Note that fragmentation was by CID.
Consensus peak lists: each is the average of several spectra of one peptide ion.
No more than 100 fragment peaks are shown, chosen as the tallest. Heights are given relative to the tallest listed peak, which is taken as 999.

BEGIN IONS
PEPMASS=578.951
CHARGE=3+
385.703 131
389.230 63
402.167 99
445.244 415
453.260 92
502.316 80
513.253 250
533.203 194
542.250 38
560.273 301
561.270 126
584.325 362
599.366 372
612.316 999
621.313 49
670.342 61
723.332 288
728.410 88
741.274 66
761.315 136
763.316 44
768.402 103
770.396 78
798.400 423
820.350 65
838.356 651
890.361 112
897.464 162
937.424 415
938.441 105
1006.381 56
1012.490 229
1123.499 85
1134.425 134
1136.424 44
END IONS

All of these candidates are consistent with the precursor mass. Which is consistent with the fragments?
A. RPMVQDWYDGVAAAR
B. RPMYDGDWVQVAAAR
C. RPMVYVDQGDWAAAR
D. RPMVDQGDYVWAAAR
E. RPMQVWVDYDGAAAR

Answer: E
Matched ions (b and y): 2 for A, 0 for B, 0 for C, 0 for D and 11 for E.

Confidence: very high
Fragment annotation:
y5	445.244
b4	513.253
y6	560.273
y6 13C	561.270
a5	584.325
b5	612.316
y7	723.332
a6	770.396
b6	798.400
y8-H2O	820.350
y8	838.356
b7	897.464
y9	937.424
y9 13C	938.441
b8	1012.490
y10	1123.499